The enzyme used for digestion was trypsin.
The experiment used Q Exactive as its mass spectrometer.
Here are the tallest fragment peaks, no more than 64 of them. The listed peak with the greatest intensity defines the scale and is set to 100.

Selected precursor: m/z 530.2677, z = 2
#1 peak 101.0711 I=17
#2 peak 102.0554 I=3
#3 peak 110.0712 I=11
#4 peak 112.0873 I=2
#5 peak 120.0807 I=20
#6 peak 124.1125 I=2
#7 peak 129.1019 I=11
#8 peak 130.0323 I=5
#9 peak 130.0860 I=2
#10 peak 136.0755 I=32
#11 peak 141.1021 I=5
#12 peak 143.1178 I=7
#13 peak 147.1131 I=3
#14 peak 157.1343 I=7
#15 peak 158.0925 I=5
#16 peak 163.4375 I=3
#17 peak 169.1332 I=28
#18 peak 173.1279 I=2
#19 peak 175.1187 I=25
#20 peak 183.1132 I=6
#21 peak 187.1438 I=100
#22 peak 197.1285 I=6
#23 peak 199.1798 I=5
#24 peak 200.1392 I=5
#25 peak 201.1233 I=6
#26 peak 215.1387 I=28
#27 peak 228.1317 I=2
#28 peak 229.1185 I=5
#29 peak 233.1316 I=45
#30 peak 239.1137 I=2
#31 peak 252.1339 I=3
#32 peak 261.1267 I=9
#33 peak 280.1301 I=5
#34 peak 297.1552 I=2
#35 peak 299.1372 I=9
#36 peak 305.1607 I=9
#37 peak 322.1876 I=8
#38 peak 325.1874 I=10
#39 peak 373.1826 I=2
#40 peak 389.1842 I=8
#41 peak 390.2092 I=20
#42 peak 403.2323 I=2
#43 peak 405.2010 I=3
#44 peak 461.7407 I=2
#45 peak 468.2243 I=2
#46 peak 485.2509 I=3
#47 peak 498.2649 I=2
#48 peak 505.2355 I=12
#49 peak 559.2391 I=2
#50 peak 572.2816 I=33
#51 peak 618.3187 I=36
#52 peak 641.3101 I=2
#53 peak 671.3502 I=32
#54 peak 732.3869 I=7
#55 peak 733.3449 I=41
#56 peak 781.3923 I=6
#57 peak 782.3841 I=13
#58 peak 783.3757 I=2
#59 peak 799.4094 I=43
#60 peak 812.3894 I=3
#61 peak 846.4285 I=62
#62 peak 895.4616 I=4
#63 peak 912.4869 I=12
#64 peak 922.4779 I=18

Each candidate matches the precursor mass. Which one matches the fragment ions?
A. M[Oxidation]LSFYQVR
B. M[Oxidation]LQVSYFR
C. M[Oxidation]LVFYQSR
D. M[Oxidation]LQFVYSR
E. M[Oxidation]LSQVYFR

M[Oxidation]LQVSYFR, candidate B.

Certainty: 99%
Assigned peaks:
175.1187	y1
322.1876	y2
485.2509	y3
572.2816	y4
671.3502	y5
799.4094	y6
912.4869	y7
261.1267	b2
389.1842	b3
158.0925	y1-NH3
305.1607	y2-NH3
468.2243	y3-NH3
781.3923	y6-H2O
782.3841	y6-NH3
895.4616	y7-NH3
197.1285	b2-CH4SO
325.1874	b3-CH4SO
233.1316	a2
498.2649	parent-CH4SO 2+
101.0711	imm Q
112.0873	imm R-NH3
120.0807	imm F
136.0755	imm Y
Another precursor seems to contribute: TLLDIDNTR, 2+, precursor 530.79. Ions: b2 215.1387, y3 390.2092, y4 505.2355, y5 618.3187, y6 733.3449, y7 846.4285